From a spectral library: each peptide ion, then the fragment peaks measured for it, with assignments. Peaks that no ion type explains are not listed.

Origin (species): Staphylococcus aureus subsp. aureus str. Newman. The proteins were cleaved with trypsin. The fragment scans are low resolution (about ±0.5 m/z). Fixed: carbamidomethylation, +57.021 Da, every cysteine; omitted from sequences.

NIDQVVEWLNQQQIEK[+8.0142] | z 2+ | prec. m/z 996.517
525.36   15 = y4; 570.37   20 = b5; 653.43   16 = y5; 669.48   23 = b6; 781.44   52 = y6; 782.49   17 = y6 iso1; 798.31   32 = b7; 799.35   17 = b7 iso1
825.68   12 = y13++; 895.45   100 = y7; 896.53   29 = y7 iso1; 984.63   24 = b8; 1008.59   46 = y8; 1009.70   13 = y8 iso1; 1080.57   18 = b9-NH3; 1097.73   37 = b9
1098.64   25 = b9 iso1; 1194.76   82 = y9; 1195.82   30 = y9 iso1; 1211.56   15 = b10; 1306.73   14 = y10-NH3; 1323.83   67 = y10; 1324.74   26 = y10 iso1; 1339.91   13 = b11
1422.95   31 = y11; 1423.87   20 = y11 iso1; 1467.72   14 = b12
Certainty: firm

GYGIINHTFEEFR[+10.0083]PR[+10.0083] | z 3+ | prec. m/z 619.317
193.04   4 = a2; 221.07   4 = b2; 278.06   7 = b3; 298.23   5 = y4++; 391.15   4 = b4; 476.30   2 = a5; 489.45   8 = y11+++; 527.04   10 = y12+++
546.08   45 = y13+++; 600.47   12 = y14+++ or b6-H2O; 676.95   41 = y10++; 724.57   9 = y5 or y11-H2O++; 733.51   100 = y11++; 789.86   5 = y12++; 818.62   90 = y13++
Certainty: firm